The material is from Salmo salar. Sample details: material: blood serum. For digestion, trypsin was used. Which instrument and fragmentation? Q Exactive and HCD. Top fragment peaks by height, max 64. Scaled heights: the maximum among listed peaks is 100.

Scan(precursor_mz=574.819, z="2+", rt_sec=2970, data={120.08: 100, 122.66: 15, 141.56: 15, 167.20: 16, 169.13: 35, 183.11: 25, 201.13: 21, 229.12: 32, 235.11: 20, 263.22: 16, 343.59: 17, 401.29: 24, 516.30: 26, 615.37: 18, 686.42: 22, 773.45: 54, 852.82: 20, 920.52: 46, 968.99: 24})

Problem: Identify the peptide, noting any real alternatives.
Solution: LDFSAVDLLR
Confidence: near certain
Also possible: none close

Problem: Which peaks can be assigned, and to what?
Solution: imm(F) at 120.08, a2 at 201.13, b2 at 229.12, int FS at 235.11, y3 at 401.29, y5 at 615.37, y6 at 686.42, y7 at 773.45, y8 at 920.52

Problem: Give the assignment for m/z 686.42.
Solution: The ion observed at m/z 686.42 is y6. It represents the last 6 residues (AVDLLR), charge 1+.

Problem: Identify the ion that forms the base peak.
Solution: The peak at m/z 120.08 is the ion imm(F), which here means the immonium ion of phenylalanine.

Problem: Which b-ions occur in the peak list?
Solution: b2.